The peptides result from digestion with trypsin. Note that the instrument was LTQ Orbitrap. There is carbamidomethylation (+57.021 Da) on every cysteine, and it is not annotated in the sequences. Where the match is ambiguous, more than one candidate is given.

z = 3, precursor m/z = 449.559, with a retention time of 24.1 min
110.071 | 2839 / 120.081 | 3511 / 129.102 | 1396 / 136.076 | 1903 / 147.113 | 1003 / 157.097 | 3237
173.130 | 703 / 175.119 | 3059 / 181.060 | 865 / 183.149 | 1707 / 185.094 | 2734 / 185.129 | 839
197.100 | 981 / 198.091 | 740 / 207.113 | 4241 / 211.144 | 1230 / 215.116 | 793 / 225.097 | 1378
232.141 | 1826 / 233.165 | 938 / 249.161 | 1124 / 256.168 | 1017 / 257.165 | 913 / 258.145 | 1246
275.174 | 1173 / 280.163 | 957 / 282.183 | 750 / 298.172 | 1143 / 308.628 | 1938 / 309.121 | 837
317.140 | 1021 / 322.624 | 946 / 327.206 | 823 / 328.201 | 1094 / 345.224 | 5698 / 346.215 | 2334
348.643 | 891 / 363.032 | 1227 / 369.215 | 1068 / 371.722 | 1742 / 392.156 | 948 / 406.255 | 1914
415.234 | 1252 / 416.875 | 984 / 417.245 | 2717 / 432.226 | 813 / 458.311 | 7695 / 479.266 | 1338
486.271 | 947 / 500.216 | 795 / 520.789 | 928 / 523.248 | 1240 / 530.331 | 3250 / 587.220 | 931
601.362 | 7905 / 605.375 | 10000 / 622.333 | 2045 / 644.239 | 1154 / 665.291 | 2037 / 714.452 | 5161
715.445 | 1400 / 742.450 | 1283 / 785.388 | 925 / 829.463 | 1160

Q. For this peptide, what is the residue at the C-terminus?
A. Arginine, symbol R.

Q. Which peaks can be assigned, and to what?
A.
m/z 110.071: immonium H
m/z 120.081: immonium F
m/z 175.119: y1
m/z 215.116: a2
m/z 225.097: b2-H2O
m/z 232.141: y2
m/z 328.201: y3-NH3
m/z 345.224: y3
m/z 371.722: y6²⁺
m/z 415.234: y7²⁺
m/z 458.311: y4
m/z 479.266: y9²⁺
m/z 587.220: b6-H2O
m/z 605.375: y5
m/z 742.450: y6
m/z 829.463: y7

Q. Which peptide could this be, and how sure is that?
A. QNM[+15.9949]GASHFIIGR (firm)